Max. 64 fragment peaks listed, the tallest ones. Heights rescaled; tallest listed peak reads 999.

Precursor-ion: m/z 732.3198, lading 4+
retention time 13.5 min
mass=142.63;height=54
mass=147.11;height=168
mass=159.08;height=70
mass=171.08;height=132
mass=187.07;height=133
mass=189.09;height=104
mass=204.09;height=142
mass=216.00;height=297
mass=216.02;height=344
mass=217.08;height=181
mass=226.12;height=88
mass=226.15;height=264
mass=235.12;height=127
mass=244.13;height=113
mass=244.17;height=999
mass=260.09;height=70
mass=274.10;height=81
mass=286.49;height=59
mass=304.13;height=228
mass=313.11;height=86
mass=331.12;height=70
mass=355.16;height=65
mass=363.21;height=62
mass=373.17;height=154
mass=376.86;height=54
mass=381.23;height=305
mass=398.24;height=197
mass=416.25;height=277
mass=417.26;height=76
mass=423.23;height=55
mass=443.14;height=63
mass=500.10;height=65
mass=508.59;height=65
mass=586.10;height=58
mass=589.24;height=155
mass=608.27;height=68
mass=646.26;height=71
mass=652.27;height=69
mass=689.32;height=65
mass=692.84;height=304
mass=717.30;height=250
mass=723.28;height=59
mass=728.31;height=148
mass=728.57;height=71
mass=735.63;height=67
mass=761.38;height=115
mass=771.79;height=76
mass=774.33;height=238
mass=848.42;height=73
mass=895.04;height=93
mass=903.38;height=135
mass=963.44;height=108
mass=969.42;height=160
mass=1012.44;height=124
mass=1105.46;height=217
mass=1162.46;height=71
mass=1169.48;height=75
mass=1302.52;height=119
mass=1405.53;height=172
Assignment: KDESEGAGESDGAGDHPEPSRETGDATPK
How sure: 0.90
Chemical formula: C116H180N36O53; Calculated mass: 2925.2496 Da; Matched intensity: 58%; Bond coverage: 12 of 28; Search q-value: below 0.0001
Labelled peaks:
y1: 147.11
int(TG): 159.08
int(EG): 187.07
int(ES-CO): 189.09
int(ES): 217.08
b2-H2O: 226.12
y2-H2O: 226.15
int(HP): 235.12
y2: 244.17
int(SDG): 260.09
int(SEG): 274.10
int(SDGA): 331.12
b3-H2O: 355.16
b3: 373.17
y4-H2O: 398.24
y4: 416.25
b5: 589.24
b6: 646.26
y13^2: 692.84
b7: 717.30
y14^2: 761.38
b16^2: 771.79
b8: 774.33
b27^3: 895.04
b9: 903.38
y20^2: 1012.44
b12: 1162.46
b15: 1405.53

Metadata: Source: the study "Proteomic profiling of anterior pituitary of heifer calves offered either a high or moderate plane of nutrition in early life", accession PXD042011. Organism(s): Bos taurus. The enzyme used for digestion was trypsin. Instrument: Q Exactive HF; fragmentation: HCD.